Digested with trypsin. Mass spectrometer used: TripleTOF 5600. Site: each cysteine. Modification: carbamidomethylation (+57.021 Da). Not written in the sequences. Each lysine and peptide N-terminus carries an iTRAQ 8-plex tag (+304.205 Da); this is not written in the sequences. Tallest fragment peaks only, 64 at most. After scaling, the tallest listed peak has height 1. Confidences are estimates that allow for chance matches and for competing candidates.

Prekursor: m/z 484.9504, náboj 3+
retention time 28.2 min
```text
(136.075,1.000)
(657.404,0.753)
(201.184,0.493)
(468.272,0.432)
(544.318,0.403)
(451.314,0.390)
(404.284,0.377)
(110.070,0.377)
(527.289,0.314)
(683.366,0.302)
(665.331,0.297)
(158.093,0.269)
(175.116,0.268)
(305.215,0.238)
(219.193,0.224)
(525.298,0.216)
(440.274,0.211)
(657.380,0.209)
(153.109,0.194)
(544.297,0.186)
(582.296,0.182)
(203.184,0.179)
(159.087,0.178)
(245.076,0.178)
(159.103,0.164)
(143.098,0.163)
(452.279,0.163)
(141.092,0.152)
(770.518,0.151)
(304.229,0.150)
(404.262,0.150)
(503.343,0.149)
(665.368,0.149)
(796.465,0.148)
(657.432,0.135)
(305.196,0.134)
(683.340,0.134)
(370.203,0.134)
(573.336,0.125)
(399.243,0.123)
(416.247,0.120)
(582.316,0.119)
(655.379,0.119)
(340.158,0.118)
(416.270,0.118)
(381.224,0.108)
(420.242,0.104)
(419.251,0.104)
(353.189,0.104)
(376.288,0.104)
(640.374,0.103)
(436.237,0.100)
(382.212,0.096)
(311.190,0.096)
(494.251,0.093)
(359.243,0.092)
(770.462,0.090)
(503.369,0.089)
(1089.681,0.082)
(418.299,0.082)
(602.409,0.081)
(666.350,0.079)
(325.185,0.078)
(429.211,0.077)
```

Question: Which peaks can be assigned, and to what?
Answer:
136.075  imm. Y
657.404  y5
468.272  b1
544.318  y4
527.289  y4-NH3
683.366  b4
158.093  y1-NH3
175.116  y1
305.215  tag ion
525.298  b2
440.274  a1
665.368  b4-H2O
796.465  b5
370.203  int LQQ
399.243  y3-NH3
582.316  b3
655.379  a4
416.270  y3
640.374  y5-NH3
770.462  y6

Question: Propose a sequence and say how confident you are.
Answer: YGGTILQQLR
Est. probability: 99%
Other contenders: none found